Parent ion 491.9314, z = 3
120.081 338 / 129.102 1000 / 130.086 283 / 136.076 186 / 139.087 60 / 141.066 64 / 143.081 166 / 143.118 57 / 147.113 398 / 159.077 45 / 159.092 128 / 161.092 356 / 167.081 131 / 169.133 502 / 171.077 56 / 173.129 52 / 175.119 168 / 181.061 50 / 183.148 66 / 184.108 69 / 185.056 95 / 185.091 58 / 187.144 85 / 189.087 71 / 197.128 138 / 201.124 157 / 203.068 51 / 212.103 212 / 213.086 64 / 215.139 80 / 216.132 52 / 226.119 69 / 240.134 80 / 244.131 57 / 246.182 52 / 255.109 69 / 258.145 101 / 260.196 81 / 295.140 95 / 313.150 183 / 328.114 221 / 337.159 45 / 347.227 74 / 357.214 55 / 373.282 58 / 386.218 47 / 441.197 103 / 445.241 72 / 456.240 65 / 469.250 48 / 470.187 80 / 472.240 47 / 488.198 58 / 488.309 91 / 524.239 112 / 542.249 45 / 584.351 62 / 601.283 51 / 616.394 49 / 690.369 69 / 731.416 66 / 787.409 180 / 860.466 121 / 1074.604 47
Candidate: TSPNTIEDKDILK
P(correct): 0.99
Runners-up: none in contention
Mods: none
Calculated monoisotopic mass: 1472.7722 Da
Precursor error: +0.1 ppm
Bond coverage: 9 of 12
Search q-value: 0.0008
Stretches of unproven order: T1-S2, P3-N4, T5-I6
Peak labels: y1-H2O 129.10, y1-NH3 130.09, y1 147.11, a2 161.09, b2-H2O 171.08, y3^2+ 187.14, b2 189.09, a3 258.15, y2 260.20, internal PNT-H2O 295.14, internal PNT 313.15, y6-H2O^2+ 357.21, y3 373.28, internal DKDI 472.24, internal EDKD 488.20, y4 488.31, b10-H2O^2+ 542.25, y5 616.39, y6 731.42, y7 860.47, y9 1074.60

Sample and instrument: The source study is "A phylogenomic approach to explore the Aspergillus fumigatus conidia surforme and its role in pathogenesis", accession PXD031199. Trypsin shaving of the conidial surface of four Aspergillus species (A. fumigatus, A. fischeri, A. oerlinghausenensis, A. lentulus) in resting and swollen (4 h germinated) conidia. The aim is to find surface proteins unique to A. fumigatus. Three biological replicates per species. Recorded for this sample: material: conidial surface peptides (trypsin shaving); medium: potato dextrose agar. The digestion used trypsin. The data come from Q Exactive HF.